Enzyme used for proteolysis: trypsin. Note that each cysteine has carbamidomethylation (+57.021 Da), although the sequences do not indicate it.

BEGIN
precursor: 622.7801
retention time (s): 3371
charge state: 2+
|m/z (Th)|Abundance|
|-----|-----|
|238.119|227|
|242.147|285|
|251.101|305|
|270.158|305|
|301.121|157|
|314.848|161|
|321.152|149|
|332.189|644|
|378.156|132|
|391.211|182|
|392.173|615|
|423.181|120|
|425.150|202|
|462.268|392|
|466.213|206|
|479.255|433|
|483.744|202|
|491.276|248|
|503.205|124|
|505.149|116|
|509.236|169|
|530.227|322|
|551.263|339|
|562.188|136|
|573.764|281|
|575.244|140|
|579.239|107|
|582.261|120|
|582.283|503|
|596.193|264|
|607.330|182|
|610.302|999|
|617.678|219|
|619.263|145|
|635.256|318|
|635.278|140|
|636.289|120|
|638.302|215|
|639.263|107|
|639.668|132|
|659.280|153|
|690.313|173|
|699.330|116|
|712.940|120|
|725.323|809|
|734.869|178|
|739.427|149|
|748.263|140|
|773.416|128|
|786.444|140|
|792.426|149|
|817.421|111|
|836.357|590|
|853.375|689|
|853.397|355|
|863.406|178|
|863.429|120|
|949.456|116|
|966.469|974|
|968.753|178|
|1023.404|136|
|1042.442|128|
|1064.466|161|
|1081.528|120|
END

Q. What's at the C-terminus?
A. Lysine (K).

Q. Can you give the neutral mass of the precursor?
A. Applying (m/z − 1.00728) × 2 yields 1243.546 Da.

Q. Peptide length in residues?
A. 11 amino acid residues.

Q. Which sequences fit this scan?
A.
  YDLQDMFGAGK - 99%

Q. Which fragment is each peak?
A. 332.189 [y4]; 479.255 [y5]; 610.302 [y6]; 725.323 [y7]; 853.397 [y8]; 966.469 [y9]; 483.744 [y9²⁺]; 635.278 [b5]; 836.357 [y8-NH3]; 949.456 [y9-NH3]; 1064.466 [y10-NH3]; 503.205 [b4-NH3]; 1023.404 [b9-H2O]; 251.101 [a2]

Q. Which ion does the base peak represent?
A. The ion y6 accounts for m/z 610.302: the last 6 residues (MFGAGK), charge 1+.

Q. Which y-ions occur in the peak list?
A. y4, y5, y6, y7, y8 and y9.